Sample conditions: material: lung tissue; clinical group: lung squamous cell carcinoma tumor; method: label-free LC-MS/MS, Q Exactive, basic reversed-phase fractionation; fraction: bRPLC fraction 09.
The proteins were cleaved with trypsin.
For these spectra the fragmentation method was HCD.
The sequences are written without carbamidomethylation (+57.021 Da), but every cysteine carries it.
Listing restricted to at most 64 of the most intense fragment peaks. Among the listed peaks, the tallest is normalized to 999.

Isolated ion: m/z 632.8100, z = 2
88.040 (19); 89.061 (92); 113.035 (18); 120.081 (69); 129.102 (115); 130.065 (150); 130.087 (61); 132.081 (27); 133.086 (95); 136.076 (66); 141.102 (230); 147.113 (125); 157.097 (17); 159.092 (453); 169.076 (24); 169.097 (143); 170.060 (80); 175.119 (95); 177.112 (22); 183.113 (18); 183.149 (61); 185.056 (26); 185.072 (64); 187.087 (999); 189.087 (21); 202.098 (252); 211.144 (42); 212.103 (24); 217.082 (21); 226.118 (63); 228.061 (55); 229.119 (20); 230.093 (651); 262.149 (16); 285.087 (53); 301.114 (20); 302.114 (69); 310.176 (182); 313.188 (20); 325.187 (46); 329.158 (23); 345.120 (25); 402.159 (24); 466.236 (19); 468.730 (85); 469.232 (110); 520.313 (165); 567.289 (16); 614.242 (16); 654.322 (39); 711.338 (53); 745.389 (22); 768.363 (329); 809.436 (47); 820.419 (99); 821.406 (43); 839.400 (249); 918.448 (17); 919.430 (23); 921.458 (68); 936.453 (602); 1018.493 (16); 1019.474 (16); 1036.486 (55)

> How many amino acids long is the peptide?
12 residues long.

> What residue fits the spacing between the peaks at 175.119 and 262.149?
The residue mass of serine (S) is 87.032, which matches the gap of 87.030.

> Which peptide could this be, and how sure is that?
[Carbamyl]-WVPAGGSTGFSR
P(correct): 99%
Not ruled out: none close

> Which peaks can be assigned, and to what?
120.081 F immonium | 141.102 internal PA-CO | 159.092 W immonium | 169.097 internal PA | 175.119 y1 | 189.087 internal ST | 202.098 a1 | 226.118 internal PAG | 230.093 b1 | 262.149 y2 | 325.187 internal VPAG | 329.158 b2 | 466.236 y4 | 468.730 y10++ | 567.289 y5 | 654.322 y6 | 711.338 y7 | 768.363 y8 | 839.400 y9 | 918.448 y10-H2O | 919.430 y10-NH3 | 936.453 y10 | 1018.493 y11-NH3

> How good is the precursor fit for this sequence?
Calculated m/z 632.8071 implies an error of +4.6 ppm.

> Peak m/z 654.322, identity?
The peak at m/z 654.322 belongs to y6, i.e. the last 6 residues (STGFSR), charge 1+.

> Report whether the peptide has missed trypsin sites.
None present.